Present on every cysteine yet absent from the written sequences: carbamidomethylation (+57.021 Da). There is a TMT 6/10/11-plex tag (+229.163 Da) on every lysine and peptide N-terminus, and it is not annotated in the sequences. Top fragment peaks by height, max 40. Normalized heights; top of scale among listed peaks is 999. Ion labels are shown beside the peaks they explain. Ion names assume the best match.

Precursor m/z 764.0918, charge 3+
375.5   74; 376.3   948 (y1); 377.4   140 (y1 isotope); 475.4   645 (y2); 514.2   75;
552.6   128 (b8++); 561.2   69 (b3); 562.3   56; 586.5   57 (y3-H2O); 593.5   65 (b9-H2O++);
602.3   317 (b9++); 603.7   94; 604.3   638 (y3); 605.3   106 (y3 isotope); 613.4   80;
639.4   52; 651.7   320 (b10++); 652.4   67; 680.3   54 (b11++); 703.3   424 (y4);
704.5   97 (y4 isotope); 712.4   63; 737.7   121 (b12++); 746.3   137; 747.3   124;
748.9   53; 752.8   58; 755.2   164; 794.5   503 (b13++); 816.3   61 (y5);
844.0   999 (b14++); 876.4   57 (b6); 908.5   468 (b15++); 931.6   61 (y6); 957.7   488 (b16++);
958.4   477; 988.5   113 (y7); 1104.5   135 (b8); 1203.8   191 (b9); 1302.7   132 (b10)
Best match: MSIN[Deamidated]AEEVVVGDLVEVK 85%
Theoretical neutral mass: 2289.2543 Da
Mass error: -0.3 ppm
Bond coverage: 11 of 16
Neutral mass: 2289.254 Da
Residues whose order the peaks leave open: M1-I3, N4-E6, E7-V8

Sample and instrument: The sample derives from Homo sapiens. Protein cleavage by trypsin. Fragmentation by CID. MS2 resolution: low (0.5 m/z tolerance).